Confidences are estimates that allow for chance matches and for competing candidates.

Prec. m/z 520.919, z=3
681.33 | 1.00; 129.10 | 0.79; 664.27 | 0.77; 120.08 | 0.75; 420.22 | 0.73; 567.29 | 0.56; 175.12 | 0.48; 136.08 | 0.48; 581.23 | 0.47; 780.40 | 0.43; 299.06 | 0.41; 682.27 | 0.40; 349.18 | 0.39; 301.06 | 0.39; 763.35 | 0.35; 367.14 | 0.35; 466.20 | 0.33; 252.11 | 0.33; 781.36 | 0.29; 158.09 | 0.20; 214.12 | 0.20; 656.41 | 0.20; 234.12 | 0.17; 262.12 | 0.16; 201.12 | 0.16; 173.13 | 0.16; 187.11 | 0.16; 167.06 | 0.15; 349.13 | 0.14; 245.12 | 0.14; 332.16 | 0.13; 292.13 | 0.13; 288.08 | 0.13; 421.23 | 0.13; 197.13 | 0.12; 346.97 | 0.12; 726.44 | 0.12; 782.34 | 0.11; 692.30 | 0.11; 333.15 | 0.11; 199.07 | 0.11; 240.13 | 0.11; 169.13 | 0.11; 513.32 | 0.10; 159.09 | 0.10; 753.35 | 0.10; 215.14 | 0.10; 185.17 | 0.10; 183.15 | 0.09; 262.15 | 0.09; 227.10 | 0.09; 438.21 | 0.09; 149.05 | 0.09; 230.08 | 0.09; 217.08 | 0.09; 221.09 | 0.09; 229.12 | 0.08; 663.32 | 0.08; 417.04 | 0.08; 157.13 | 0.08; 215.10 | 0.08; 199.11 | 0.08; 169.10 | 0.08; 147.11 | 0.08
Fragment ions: y1+ +R (175.12); y2+ +S (262.15); y3+ +S (349.18); y4+ +A (420.22); y5+ +F (567.29); y6+ +N (681.33); y7+ +V (780.40); b2+ +HN (252.11); b3+ +D (367.14); b4+ +V (466.20); b5+ +D (581.23); y1-NH3+ (158.09); y2-NH3+ (245.12); y3-NH3+ (332.16); y6-H2O+ (663.32); b3-H2O+ (349.13); b6-H2O+ (664.27); a4+ (438.21); internal TV-CO (173.13); internal DV-CO (187.11); internal TV (201.12); internal VN (214.12); internal DV (215.10); internal ND (230.08); internal NF-CO (234.12); internal NF (262.12); internal NFA (333.15); F immonium (120.08)
Candidate sequences:
1. HNDVDTVVNFASSR	high
Mods: none; Monoisotopic mass: 1559.7328 Da; Matched intensity: 59%; Backbone bonds with an ion: 11 of 13; Neutral mass: 1559.735 Da; Residues whose order the peaks leave open: H1-N2, T6-V7

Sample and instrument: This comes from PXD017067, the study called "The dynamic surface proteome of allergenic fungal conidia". Conditions of this sample: organism: Alternaria alternata; material: resting conidia. The sample was digested using trypsin. Source instrument: Q Exactive.